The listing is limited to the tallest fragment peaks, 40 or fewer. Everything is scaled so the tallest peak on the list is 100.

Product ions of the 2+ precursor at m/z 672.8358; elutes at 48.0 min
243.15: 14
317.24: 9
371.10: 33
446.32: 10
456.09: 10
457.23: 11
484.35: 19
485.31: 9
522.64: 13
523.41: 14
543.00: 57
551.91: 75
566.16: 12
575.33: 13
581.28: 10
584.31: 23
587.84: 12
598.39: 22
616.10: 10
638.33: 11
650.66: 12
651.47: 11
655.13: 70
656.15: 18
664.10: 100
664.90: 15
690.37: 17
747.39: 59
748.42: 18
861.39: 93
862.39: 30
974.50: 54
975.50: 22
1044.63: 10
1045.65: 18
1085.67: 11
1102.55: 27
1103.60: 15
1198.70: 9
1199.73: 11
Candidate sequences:
#1 LEQLNGDEEGIK, probability 99%
Modifications: none; Elemental formula: C56H93N15O23; Matched intensity: 71%; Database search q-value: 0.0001; Source protein: Ferredoxin--NADP reductase 1 (ycgT, O31475); Organism: Bacillus subtilis
Fragment annotation: b2 (243.15); y3 (317.24); b3 (371.10); y4 (446.32); b4 (484.35); y10-H2O 2+ (543.00); y10 2+ (551.91); y5 (575.33); b5-NH3 (581.28); b5 (598.39); b6-NH3 (638.33); prec-H2O 2+ (664.10); y6 (690.37); y7 (747.39); y7 isotope (748.42); y8 (861.39); y8 isotope (862.39); y9 (974.50); y9 isotope (975.50); y10 (1102.55); y10 isotope (1103.60); b11 (1198.70)

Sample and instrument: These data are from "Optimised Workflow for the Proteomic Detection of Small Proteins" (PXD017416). Sample from Bacillus subtilis subsp. subtilis str. 168. Experimental condition: strain: 168 trp+; material: cells; extract: trypsin digest; method: LTQ Orbitrap Elite, CID. The digest was prepared with trypsin. Fragmentation mode: CID. Low-resolution MS/MS; allow 0.5 m/z on fragment masses.